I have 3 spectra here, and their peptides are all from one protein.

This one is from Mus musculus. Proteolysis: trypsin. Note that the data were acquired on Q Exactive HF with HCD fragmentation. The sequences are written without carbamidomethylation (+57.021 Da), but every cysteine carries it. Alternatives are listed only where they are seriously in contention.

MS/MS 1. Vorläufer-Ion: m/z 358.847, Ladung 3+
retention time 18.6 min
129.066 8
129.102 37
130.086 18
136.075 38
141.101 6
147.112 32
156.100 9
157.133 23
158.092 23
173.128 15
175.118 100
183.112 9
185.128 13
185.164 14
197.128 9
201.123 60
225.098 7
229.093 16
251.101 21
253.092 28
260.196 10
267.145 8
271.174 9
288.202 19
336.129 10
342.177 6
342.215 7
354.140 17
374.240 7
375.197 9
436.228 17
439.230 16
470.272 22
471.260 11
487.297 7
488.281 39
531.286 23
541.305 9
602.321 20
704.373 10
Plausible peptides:
* TDHYAQALR - confident
Peak identities:
175.118: y1
288.202: y2
487.297: y4
354.140: b3
158.092: y1-NH3
271.174: y2-NH3
342.215: y3-NH3
470.272: y4-NH3
541.305: y5-NH3
704.373: y6-NH3
336.129: b3-H2O
136.075: imm Y

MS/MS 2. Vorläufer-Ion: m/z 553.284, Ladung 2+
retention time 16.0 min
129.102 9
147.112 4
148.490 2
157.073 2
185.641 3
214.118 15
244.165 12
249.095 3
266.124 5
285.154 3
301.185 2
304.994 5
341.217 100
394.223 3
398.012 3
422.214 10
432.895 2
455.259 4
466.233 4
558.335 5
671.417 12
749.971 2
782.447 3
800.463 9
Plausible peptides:
* GTM(ox)ELTRPGK - confident
Peak identities:
147.112: y1
301.185: y3
558.335: y5
671.417: y6
800.463: y7
129.102: y1-H2O
782.447: y7-H2O

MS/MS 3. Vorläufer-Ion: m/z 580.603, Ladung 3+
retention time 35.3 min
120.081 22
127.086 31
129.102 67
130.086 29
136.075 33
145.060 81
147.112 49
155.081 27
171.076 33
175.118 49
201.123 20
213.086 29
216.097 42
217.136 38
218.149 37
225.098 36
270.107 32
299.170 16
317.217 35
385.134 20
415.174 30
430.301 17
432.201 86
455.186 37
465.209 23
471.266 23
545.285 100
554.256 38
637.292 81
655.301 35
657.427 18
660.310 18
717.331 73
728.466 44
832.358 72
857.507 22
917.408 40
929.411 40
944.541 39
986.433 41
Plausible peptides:
* HSTEVTVGPDGDLPCR - confident
Peak identities:
175.118: y1
432.201: y3
545.285: y4
660.310: y5
717.331: y6
832.358: y7
929.411: y8
465.209: y8(2+)
986.433: y9
225.098: b2
455.186: b4
554.256: b5
655.301: b6
415.174: y3-NH3
637.292: b6-H2O
127.086: internal-GP-CO
155.081: internal-GP
201.123: internal-VT
213.086: internal-PD
270.107: internal-GPD
385.134: internal-PDGD

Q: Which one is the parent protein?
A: Protein arginine N-methyltransferase 7 (Prmt7, Q922X9).

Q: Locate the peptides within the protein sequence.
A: HSTEVTVGPDGDLPCR (122-137), TDHYAQALR (388-396), GTMELTRPGK (598-607).

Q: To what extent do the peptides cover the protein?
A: covered=35; length=692 residues; coverage=5%